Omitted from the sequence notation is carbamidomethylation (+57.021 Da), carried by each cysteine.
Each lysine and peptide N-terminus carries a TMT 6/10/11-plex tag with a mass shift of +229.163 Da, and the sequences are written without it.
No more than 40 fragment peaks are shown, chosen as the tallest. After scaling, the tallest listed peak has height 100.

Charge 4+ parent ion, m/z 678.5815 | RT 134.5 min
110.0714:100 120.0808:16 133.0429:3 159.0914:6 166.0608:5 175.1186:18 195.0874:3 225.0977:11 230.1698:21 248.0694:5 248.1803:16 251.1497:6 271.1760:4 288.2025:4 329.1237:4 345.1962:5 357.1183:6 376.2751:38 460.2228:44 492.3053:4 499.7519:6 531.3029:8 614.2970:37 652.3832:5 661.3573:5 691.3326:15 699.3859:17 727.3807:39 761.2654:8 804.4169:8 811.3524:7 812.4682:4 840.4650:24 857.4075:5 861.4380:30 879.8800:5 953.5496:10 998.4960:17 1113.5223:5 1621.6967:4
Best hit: DDPGILIHSCNFDHGLCGWIR, probability 0.99
PTMs: only the fixed ones | Elemental formula: C116[13C]4H180N33[15N]O34S2 | Explained intensity: 84% | Bonds covered: 15 of 20 | Species: Mus musculus | Order not fixed by the main ion series: P3-G4, S9-F12, G18-W19
Fragment ions:
110.0714: Imm-H
120.0808: Imm-F
133.0429: Imm-C(cam)
159.0914: Imm-W
175.1186: y1
195.0874: internal HG
225.0977: internal HS
230.1698: cleaved tag
248.0694: internal SC
251.1497: internal IH
271.1760: y2-NH3
288.2025: y2
345.1962: b1
460.2228: b2
499.7519: y8++
531.3029: y4
614.2970: b4
691.3326: y5
699.3859: a5
727.3807: b5
804.4169: y6
811.3524: y13++
812.4682: a6
840.4650: b6
857.4075: b13++
861.4380: y7
879.8800: y14++
953.5496: b7
998.4960: y8
1113.5223: y9
1621.6967: y13

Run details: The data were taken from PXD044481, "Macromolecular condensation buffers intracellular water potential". The sample was sourced from Mus musculus. Sample conditions: material: primary lung fibroblasts; tmt channels: control, hypoosmotic, hyperosmotic, low temperature, high temperature (duplicates) mixed in one run. Proteins were digested with trypsin. Run on Q Exactive, fragmented with HCD.